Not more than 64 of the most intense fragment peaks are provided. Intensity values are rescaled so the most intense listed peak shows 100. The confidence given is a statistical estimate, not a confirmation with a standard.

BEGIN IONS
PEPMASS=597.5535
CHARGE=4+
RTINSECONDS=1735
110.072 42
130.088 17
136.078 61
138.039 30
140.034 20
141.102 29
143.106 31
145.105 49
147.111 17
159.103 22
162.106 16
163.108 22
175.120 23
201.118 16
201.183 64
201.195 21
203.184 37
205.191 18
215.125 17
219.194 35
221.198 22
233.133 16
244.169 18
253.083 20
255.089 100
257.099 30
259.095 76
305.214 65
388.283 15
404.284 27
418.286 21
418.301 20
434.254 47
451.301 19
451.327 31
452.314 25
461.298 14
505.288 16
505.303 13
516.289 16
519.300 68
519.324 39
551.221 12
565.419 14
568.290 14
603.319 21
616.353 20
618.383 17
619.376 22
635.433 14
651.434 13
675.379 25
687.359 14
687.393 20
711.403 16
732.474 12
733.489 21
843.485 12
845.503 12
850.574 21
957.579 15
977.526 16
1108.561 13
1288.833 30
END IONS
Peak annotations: y1+ +R = 175.120, y4+ +VQN = 516.289, y5+ +S = 603.319, y8+ +FNL = 977.526, y9+ +M = 1108.561, b1+ +(+304.21)-V = 404.284, b2+ +D = 519.300, b3+ +P = 616.353, imm(H) = 110.072, cleaved tag = 305.214
Candidates, best first:
* (+304.21)-VDPLPDGSGHMFNLSVQNR (90%)
Monoisotopic mass: 2386.2006 Da
Precursor error: -6.6 ppm
Intensity explained: 18%
Backbone bonds with an ion: 8 of 18
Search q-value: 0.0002
Residues whose order the peaks leave open: L4-H10, F12-L14, V16-N18

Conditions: The specimen is from Arachis hypogaea. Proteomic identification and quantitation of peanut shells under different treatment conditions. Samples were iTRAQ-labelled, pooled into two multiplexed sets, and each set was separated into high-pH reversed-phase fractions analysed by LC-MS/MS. Sample details: run type: fraction series; material: shell; extract: high-pH reversed-phase peptide fraction; itraq channels: mixed treatment conditions. The enzyme used for digestion was trypsin. Which instrument? TripleTOF 5600.